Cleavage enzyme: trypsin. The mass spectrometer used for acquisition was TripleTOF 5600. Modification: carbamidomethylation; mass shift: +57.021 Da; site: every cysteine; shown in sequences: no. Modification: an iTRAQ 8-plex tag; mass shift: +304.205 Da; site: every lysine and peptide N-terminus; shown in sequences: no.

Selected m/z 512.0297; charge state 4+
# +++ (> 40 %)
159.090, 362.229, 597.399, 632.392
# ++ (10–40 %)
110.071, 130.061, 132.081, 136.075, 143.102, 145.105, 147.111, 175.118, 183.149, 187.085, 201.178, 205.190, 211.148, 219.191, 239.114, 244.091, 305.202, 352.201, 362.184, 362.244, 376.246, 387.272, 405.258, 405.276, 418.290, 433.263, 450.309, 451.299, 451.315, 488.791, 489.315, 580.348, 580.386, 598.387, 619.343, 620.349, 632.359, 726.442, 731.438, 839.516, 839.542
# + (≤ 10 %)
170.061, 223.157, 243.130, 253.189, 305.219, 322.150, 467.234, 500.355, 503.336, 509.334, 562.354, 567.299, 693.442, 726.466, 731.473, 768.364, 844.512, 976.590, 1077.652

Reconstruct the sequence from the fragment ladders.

For precursor m/z 512.0297 and charge 4+: neutral mass 2044.090 Da.

y ladder (C-terminus first), start = water + proton (19.018):
y1 175.118: +156.100 = R
y3 387.272: +212.154 = a gap (could be L/I + V, in either order)
y4 500.355: +113.083 = L/I
y5 597.399: +97.044 = P
y6 726.442: +129.043 = E
y7 839.542: +113.100 = L/I
y8 976.590: +137.048 = H
y9 1077.652: +101.062 = T
Spacing between the final y ion and MH+: 967.44 = an unresolved gap

b fragments, read from the N-terminus, starting with one proton (1.007):
b1 362.229: +361.222 = G with the terminal +304.21
b2 433.263: +71.034 = A
b3 619.343: +186.080 = W

Across the two ladders, b 619.343 to the complement of y 1077.652: 349.11 = an unresolved gap

What the steps support is GAW{349.11}THLEPL{212.154}R; they leave the rest open. L is written for L/I.

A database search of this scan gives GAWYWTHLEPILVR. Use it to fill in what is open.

349.11 Da is YW, whose residues add up to 349.143.
212.154 Da is LV, whose residues add up to 212.152.
Total: 2044.120 Da calculated, 2044.090 Da from the precursor.

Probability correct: 0.99
What each peak is:
ion	m/z
y1	175.12
y3	387.27
y4	500.36
y5	597.40
y6	726.44
y7	839.54
y8	976.59
y8²⁺	488.79
y9	1077.65
y10²⁺	632.36
b1	362.23
b2	433.26
b3	619.34
y5-NH3	580.39
a2	405.28
int(TH)	239.11
int(LE)	243.13
imm. H	110.07
imm. Y	136.08
imm. W	159.09